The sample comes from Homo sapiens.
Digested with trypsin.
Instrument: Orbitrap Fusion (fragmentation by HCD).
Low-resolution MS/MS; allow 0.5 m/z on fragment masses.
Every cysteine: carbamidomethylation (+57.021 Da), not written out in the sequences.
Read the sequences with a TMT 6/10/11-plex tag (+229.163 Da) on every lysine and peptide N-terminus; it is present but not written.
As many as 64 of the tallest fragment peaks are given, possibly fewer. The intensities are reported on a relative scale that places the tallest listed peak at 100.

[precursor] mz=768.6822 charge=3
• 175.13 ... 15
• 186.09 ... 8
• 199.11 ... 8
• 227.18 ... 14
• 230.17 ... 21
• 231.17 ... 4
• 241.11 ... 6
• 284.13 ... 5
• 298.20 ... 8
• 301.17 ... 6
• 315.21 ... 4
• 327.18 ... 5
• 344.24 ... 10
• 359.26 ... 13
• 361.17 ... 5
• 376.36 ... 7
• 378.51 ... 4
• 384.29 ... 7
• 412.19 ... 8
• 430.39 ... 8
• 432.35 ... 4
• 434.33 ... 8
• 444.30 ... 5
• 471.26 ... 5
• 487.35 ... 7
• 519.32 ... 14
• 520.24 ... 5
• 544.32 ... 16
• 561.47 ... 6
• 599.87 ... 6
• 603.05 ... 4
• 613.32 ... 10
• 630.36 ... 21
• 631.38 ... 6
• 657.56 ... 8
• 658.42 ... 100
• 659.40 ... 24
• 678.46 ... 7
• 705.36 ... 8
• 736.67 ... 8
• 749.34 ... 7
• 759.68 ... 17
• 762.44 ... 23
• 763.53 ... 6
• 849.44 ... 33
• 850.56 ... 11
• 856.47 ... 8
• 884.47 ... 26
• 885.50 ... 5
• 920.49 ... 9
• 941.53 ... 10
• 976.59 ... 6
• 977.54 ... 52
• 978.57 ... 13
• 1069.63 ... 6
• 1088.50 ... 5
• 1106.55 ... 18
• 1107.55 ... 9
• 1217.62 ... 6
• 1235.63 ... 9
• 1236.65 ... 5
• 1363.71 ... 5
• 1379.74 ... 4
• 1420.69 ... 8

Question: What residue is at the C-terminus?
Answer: Arginine, symbol R.

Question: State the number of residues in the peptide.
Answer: It has 21 residues.

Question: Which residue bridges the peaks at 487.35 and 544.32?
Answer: Subtraction gives 56.97, which matches the residue mass of glycine (G) (57.02).

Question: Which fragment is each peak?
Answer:
- y1+, 175.13
- y2-NH3+, 344.24
- b1+, 359.26
- y2+, 361.17
- b2+, 430.39
- y3+, 432.35
- b3+, 487.35
- y4+, 519.32
- y4+ isotope, 520.24
- b4+, 544.32
- b10++, 599.87
- y5-H2O+ or a5+, 630.36
- b5+, 658.42
- b5+ isotope, 659.40
- y6+, 705.36
- y7+, 762.44
- y7+ isotope, 763.53
- y8+, 849.44
- y8+ isotope, 850.56
- a7+, 856.47
- b7+, 884.47
- b7+ isotope, 885.50
- y9+, 920.49
- b8+, 941.53
- y10+, 977.54
- y10+ isotope, 978.57
- b9+, 1069.63
- y11-H2O+, 1088.50
- y11+, 1106.55
- y11+ isotope, 1107.55
- y12-H2O+, 1217.62
- y12+, 1235.63
- y12+ isotope, 1236.65
- y13+, 1363.71
- y14+, 1420.69

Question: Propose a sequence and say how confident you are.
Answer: EAGGNPEGQEEGASGGESAWR [secure]

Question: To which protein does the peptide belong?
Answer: Protein FAM83F (FAM83F, Q8NEG4), residues 350 to 370.